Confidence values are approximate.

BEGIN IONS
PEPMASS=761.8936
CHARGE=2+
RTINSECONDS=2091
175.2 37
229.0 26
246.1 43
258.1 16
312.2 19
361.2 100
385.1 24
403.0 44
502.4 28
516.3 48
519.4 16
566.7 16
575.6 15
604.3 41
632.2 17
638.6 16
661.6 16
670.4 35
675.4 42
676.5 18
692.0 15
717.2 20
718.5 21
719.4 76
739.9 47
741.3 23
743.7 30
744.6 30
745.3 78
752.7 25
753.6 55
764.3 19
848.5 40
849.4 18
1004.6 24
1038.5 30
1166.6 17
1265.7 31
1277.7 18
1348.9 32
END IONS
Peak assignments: [(175.2, "y1"), (246.1, "y2"), (519.4, "y4"), (675.4, "y6"), (403.0, "y7++"), (1038.5, "y9"), (1166.6, "y10"), (1265.7, "y11"), (258.1, "b2"), (719.4, "b6"), (848.5, "b7"), (1004.6, "b9"), (1277.7, "b11"), (502.4, "y4-NH3"), (752.7, "precursor-H2O++"), (676.5, "y6 isotope"), (849.4, "b7 isotope")]
Candidate: TRVQAYEGVC[Carbamidomethyl]IAR, confident, 99%
Chemical formula: C64H107N21O20S
Error: +0.3 ppm
Explained intensity: 41%

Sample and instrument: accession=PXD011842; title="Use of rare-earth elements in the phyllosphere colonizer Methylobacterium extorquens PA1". Sample from Methylorubrum extorquens PA1. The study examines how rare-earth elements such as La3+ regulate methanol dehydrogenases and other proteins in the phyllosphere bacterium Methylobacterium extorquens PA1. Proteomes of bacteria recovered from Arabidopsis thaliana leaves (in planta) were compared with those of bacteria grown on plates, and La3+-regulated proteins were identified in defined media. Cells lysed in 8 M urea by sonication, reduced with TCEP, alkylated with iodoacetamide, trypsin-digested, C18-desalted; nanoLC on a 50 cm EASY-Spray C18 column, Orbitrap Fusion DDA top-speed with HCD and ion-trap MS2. The sample: strain: PA1; material: bacterial cells. Proteins were proteolysed with trypsin. For these measurements the instrument was Orbitrap Fusion and fragmentation was done by HCD. Expect fragment mass errors of up to 0.5 m/z.